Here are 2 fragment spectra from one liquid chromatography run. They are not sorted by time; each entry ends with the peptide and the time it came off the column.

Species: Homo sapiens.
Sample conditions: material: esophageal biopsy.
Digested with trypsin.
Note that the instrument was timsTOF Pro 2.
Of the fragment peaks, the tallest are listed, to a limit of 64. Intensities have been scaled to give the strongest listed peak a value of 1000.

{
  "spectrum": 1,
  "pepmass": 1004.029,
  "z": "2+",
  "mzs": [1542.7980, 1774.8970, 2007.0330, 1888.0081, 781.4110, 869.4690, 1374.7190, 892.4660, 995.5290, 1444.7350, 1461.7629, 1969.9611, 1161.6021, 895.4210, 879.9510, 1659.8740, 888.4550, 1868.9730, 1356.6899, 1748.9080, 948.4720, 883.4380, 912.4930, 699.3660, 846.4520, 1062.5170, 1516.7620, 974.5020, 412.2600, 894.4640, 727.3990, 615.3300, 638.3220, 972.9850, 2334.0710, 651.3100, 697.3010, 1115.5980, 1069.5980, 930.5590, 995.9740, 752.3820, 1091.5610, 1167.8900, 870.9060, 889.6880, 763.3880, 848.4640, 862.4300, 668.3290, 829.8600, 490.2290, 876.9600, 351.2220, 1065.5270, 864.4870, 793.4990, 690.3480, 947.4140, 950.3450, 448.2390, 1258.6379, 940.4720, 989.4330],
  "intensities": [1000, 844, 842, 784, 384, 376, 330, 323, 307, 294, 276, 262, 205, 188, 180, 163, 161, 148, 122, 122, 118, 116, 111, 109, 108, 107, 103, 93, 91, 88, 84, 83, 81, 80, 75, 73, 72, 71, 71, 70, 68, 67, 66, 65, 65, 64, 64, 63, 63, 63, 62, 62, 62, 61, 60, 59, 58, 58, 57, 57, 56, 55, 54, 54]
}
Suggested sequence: LTGM(+15.99)AFRVPTANVSVVDLT
How sure: confident
Assigned peaks: 490.23 = b5 | 615.33 = y6-H2O | 638.32 = b12++ | 846.45 = y8 | 888.46 = y17-NH3++ | 892.47 = b8 | 995.53 = parent-NH3++ | 1115.60 = y11 | 1161.60 = b11 | 1258.64 = b12-NH3 | 1356.69 = b13-H2O | 1374.72 = b13 | 1444.74 = b14-NH3 | 1461.76 = b14 | 1542.80 = b15-H2O | 1659.87 = b16 | 1774.90 = b17 | 1888.01 = b18
Eluted at 104.4 min

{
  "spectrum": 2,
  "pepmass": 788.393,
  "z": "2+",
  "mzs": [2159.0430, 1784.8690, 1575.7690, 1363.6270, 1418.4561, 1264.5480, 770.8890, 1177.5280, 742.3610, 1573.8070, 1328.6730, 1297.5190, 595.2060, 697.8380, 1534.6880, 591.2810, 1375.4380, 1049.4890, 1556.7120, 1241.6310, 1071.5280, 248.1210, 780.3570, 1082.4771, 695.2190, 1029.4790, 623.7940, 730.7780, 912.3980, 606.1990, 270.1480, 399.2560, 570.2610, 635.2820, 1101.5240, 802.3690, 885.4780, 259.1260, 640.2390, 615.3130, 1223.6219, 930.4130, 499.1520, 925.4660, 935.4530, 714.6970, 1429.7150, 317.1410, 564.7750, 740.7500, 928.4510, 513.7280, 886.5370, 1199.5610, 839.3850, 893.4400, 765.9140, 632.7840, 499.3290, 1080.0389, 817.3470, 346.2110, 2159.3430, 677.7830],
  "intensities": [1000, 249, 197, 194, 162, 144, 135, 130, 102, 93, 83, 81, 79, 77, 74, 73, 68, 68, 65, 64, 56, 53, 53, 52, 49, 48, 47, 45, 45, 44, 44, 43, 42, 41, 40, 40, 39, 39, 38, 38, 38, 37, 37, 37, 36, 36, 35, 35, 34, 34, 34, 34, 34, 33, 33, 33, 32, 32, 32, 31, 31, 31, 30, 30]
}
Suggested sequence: LVVSGADKDGEGLSTQ
How sure: confident
Assigned peaks: 248.12 = y2 | 317.14 = y3-H2O | 399.26 = b4 | 564.78 = b12++ | 632.78 = y13++ | 885.48 = b9 | 925.47 = b10-NH3 | 1049.49 = y10 | 1071.53 = b11 | 1177.53 = y12 | 1223.62 = b13-H2O | 1241.63 = b13 | 1264.55 = y13 | 1328.67 = b14 | 1363.63 = y14 | 1429.72 = b15 | 1575.77 = parent
Eluted at 41.9 min